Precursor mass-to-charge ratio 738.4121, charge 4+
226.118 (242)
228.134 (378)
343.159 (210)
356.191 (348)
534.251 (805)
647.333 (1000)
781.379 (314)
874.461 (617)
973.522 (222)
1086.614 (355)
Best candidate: INQLITHPEYDKLISVIVNLIGNSEK
How sure: fairly high
PTMs: none; Theoretical neutral mass: 2949.6175 Da; Precursor mass error: +0.6 ppm; Bonds covered: 7 of 25; From protein: Glideosome-associated connector (PBANKA_1137800, A0A509APX7); Position in protein: 1028-1053; Order not fixed by the main ion series: I1-N2, L4-V16, N19-L20, G22-K26
Fragment matches:
226.118 (242) [n/a]
228.134 (378) [b2]
343.159 (210) [n/a]
356.191 (348) [b3]
534.251 (805) [y5]
647.333 (1000) [y6]
781.379 (314) [n/a]
874.461 (617) [y8]
973.522 (222) [y9]
1086.614 (355) [y10]

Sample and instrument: Digestion protease: trypsin. Source instrument: Q Exactive Plus.